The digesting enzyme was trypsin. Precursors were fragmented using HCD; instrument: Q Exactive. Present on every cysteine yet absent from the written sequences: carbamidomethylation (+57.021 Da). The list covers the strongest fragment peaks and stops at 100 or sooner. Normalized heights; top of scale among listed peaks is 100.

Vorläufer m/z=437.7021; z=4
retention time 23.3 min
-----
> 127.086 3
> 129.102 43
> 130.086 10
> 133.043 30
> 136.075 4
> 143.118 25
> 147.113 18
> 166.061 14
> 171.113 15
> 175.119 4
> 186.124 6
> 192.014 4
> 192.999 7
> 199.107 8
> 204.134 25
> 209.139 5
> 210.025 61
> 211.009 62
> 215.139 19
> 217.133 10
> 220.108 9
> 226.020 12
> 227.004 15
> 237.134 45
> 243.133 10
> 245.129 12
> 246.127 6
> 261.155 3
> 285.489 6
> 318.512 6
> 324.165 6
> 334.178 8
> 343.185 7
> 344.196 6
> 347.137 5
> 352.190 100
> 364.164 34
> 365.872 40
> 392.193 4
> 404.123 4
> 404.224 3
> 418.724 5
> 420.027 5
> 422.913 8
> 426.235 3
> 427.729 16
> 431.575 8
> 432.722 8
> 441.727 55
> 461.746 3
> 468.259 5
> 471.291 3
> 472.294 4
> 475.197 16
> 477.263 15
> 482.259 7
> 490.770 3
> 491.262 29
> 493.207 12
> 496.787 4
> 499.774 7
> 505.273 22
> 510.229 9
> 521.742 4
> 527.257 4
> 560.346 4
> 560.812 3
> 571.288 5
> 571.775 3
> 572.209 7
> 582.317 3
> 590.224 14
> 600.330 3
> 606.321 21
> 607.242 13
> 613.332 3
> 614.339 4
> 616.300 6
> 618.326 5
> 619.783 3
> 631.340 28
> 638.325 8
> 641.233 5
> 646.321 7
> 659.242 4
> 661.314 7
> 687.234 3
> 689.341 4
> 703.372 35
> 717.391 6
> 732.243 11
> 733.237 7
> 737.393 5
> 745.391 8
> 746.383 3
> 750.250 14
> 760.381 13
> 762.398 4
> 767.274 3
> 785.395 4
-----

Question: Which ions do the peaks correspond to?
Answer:
- y1-H2O, 129.102
- y1-NH3, 130.086
- immonium C(cam), 133.043
- y1, 147.113
- y2-H2O, 186.124
- y2, 204.134
- a2, 209.139
- b2, 237.134
- b3, 324.165
- int. PFV, 344.196
- y3-NH3, 347.137
- y3, 364.164
- int. CNE, 404.123
- b8-H2O++, 432.722
- b8++, 441.727
- int. KPFV, 472.294
- y4-H2O, 475.197
- b9-H2O++, 482.259
- b9++, 491.262
- y4, 493.207
- b5, 510.229
- y5-NH3, 590.224
- y10++, 619.783
- b6, 638.325
- y6-NH3, 750.250
- y6, 767.274

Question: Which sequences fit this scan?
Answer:
1) VHSGEKPFVCNECGK, 99%